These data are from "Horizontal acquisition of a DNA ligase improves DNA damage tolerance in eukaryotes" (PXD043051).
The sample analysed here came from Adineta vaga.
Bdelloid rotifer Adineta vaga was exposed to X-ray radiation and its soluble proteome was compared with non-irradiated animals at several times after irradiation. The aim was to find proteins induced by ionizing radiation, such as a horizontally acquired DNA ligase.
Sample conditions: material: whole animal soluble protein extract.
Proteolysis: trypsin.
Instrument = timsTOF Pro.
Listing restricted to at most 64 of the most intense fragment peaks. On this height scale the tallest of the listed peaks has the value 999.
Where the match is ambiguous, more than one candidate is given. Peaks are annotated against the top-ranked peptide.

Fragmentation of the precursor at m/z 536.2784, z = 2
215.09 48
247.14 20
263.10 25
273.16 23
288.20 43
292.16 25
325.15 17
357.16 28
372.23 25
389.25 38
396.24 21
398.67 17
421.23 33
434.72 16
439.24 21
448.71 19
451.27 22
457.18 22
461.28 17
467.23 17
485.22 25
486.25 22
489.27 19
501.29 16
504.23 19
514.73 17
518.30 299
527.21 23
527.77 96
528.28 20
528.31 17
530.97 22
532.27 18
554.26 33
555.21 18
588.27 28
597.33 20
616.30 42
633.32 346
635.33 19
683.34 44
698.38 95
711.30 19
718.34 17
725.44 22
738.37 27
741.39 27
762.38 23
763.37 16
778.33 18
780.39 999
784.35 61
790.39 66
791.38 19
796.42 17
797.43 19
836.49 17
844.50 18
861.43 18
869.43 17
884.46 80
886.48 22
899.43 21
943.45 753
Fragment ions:
y2	288.20
y3	389.25
y4	518.30
y5	633.32
y6	780.39
y7	943.45
b2	292.16
b4	554.26
b6	784.35
y3-NH3	372.23
y5-NH3	616.30
y6-H2O	762.38
y6-NH3	763.37
b3-H2O	421.23
precursor-NH3²⁺	527.77
internal-FD	263.10
internal-YFDE	555.21
Top hit: KYFDETLR, confident
Bond coverage: 6 of 7; Neutral mass: 1070.542 Da; Residues the ladder does not order: L7-R8